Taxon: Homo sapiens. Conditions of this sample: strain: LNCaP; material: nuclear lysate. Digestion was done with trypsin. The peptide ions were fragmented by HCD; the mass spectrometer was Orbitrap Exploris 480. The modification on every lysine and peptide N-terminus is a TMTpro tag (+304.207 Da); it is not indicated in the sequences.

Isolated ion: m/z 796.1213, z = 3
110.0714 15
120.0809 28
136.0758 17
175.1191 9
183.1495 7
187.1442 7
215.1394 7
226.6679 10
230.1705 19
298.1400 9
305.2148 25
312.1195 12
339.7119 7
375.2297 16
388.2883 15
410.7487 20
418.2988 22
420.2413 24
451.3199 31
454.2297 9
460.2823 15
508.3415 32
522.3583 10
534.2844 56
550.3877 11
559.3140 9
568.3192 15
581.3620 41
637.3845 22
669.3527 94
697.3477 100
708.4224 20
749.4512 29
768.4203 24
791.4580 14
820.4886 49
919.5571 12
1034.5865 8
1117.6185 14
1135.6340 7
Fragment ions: 451.32 -> y1 +K, 508.34 -> y2 +G, 637.38 -> y3 +E, 708.42 -> y4 +A, 418.30 -> b1 +L, 581.36 -> b2 +Y, 749.45 -> b4 +PA, 820.49 -> b5 +A, 919.56 -> b6 +V, 1034.59 -> b7 +D, 1135.63 -> b8 +T, 791.46 -> y5-64, 1117.62 -> b8-18, 454.23 -> int. PAAVD, 136.08 -> Y immonium, 305.21 -> tag ion
Interpretation: LYPAAVDTIVAIM[+15.9949]AEGK, probability 99%
Mass error: -2.3 ppm
Intensity explained: 39%
Backbone bonds with an ion: 11 of 16
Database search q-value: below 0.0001
From protein: Malignant T-cell-amplified sequence 1 (MCTS1, Q9ULC4)
Location: 123-139
Measured neutral mass: 2385.342 Da
Order not shown by the fragments: P3-A4, I9-M13